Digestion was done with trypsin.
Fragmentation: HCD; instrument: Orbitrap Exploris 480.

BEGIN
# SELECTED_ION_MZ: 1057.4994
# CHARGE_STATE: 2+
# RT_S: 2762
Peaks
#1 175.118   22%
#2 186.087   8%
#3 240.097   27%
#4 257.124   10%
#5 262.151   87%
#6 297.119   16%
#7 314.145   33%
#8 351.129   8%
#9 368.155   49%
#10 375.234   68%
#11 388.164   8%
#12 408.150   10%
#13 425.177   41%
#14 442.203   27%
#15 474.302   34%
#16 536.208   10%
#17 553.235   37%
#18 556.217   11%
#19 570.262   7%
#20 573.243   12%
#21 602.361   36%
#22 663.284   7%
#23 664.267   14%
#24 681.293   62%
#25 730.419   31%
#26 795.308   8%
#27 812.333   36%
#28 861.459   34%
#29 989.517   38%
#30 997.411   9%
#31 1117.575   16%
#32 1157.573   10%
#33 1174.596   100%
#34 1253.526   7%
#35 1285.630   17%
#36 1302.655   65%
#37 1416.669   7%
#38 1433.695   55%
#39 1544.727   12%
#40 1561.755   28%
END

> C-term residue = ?
Arginine, written R.

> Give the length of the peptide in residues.
18 amino acid residues.

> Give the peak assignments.
175.118 [y1 +R], 262.151 [y2 +S], 375.234 [y3 +I], 474.302 [y4 +V], 602.361 [y5 +Q], 730.419 [y6 +Q], 861.459 [y7 +M], 989.517 [y8 +Q], 1117.575 [y9 +Q], 1174.596 [y10 +G], 1302.655 [y11 +Q], 1433.695 [y12 +M], 1561.755 [y13 +Q], 240.097 [b2 +[Gln->pyro-Glu]-QQ], 368.155 [b3 +Q], 425.177 [b4 +G], 553.235 [b5 +Q], 681.293 [b6 +Q], 812.333 [b7 +M], 997.411 [b9 +QG], 1253.526 [b11 +QQ], 1157.573 [y10-NH3], 1285.630 [y11-NH3], 1416.669 [y12-NH3], 1544.727 [y13-NH3], 351.129 [b3-NH3], 408.150 [b4-NH3], 536.208 [b5-NH3], 663.284 [b6-H2O], 664.267 [b6-NH3], 795.308 [b7-NH3], 186.087 [int(QG)], 257.124 [int(QQ)], 314.145 [int(QQG)], 388.164 [int(QQM)], 442.203 [int(QQGQ)]

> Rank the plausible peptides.
[Gln->pyro-Glu]-QQQGQQMQGQQMQQVISR 0.99